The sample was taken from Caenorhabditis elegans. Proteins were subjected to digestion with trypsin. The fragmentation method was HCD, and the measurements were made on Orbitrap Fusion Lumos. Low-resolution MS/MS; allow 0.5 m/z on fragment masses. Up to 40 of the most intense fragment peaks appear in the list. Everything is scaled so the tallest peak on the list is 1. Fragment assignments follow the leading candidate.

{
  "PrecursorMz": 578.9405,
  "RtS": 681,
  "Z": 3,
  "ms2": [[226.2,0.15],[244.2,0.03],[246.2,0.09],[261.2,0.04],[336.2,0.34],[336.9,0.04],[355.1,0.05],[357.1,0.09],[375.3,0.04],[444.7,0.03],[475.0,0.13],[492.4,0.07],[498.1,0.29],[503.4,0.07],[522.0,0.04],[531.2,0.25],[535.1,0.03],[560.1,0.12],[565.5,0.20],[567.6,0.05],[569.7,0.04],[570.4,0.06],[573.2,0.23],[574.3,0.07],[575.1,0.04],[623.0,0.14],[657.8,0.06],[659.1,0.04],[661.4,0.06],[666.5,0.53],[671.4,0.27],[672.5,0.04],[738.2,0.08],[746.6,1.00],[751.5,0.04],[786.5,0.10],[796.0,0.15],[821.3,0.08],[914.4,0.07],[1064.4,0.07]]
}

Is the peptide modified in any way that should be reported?
Yes, modified as follows: carbamidomethylation on C4.

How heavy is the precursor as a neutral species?
Neutral mass: 1733.800 Da; formula: (m/z − 1.00728) × 3.

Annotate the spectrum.
  246.2 y2
  375.3 y3
  503.4 y4
  671.4 y6
  336.2 y6^2
  786.5 y7
  914.4 y8
  522.0 y9^2
  565.5 y10^2
  623.0 y11^2
  666.5 y12^2
  444.7 y12^3
  746.6 y13^2
  498.1 y13^3
  796.0 y14^2
  531.2 y14^3
  560.1 y15^3
  244.2 b3
  821.3 b8
  475.0 b9^2
  1064.4 b10
  357.1 y3-18
  226.2 b3-18
  573.2 p-18^3
  672.5 y6 iso1

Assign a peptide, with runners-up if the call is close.
GSVC[Carbamidomethyl]SDSKQDPAKEAR, firm

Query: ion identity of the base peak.
The peak at m/z 746.6 is assigned to y13^2, which represents the last 13 residues (CSDSKQDPAKEAR), charge 2+.

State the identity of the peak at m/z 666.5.
m/z 666.5 corresponds to y12^2, i.e. the last 12 residues (SDSKQDPAKEAR), charge 2+.

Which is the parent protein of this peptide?
Elongation factor 1-alpha (eef-1A.1, P53013), residues 323 to 338.

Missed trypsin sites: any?
2 left uncut: after K8 and K13.